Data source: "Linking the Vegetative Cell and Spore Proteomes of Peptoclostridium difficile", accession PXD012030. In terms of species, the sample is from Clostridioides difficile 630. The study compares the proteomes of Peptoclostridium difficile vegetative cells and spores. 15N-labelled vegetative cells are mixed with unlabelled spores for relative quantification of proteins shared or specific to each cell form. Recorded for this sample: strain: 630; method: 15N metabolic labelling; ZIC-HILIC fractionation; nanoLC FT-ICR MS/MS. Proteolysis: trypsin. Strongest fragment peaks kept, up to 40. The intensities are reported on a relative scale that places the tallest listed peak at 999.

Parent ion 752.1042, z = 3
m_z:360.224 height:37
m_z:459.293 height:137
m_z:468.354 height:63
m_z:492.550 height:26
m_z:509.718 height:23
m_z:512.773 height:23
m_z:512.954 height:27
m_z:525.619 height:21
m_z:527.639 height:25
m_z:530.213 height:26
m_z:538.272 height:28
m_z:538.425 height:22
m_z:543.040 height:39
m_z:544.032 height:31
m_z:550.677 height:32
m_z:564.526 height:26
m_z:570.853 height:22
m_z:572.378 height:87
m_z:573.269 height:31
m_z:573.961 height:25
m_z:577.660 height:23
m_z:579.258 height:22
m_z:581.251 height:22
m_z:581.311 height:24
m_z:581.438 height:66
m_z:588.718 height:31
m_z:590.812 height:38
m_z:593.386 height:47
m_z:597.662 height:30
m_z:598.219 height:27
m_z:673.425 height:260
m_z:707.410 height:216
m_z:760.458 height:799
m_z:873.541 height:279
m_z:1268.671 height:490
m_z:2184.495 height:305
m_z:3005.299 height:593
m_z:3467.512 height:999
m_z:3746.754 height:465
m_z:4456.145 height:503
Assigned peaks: 360.224 (y3), 459.293 (y4), 572.378 (y5), 673.425 (y6), 760.458 (y7), 873.541 (y8), 468.354 (b4), 581.438 (b5)
Interpretation: KLLIIAEDVEGEALSTLVVNK, 0.90
Modified residues: none | Elemental formula: C101H176N24O33 | Matched intensity: 29% | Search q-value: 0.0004 | Source protein: Chaperonin GroEL (groEL, Q18CT5) | Residues: 244-264 | Species: Clostridioides difficile | Measured neutral mass: 2253.291 Da | Residues whose order the peaks leave open: K1-I4, A6-A13, V19-K21